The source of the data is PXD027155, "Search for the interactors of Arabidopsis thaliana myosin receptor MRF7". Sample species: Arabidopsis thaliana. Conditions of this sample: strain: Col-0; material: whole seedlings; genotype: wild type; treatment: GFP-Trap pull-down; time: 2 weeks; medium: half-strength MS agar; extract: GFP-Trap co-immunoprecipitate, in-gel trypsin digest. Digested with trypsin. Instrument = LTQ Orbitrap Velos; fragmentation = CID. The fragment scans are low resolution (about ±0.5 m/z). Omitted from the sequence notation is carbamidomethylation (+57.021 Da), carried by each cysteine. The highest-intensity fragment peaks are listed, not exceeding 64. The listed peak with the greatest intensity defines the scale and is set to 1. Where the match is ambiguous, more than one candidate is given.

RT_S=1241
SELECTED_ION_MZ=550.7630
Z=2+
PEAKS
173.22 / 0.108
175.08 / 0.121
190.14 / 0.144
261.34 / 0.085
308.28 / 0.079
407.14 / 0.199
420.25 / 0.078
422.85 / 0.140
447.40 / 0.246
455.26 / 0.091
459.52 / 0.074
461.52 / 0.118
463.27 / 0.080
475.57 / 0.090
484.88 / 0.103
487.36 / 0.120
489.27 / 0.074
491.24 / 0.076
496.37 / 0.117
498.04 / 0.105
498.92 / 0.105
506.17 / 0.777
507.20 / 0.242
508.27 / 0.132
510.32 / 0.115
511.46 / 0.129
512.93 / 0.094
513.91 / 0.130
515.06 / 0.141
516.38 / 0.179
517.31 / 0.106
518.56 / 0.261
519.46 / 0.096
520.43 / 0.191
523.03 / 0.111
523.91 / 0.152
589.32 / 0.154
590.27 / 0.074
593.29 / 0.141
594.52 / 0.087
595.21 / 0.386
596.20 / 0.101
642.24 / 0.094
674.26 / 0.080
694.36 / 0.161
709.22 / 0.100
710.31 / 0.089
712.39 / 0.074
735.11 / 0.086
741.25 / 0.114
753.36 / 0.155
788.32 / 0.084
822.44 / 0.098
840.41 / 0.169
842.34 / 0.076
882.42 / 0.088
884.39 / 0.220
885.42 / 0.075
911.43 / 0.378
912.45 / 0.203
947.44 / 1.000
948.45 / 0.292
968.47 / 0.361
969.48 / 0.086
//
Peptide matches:
  HGIVVSCSAGN, probability 99%
Mods: only the fixed ones
Formula: C44H73N15O16S
Bonds covered: 8 of 10
Specificity: one end was not made by the enzyme
Assignments: 190.14 y2; 308.28 b3; 407.14 b4; 489.27 b5-NH3; 491.24 y5-NH3; 506.17 b5; 507.20 b5 isotope; 593.29 b6; 595.21 y6; 596.20 y6 isotope; 694.36 y7; 753.36 b7; 822.44 b8-H2O; 840.41 b8; 911.43 b9; 912.45 b9 isotope; 968.47 b10; 969.48 b10 isotope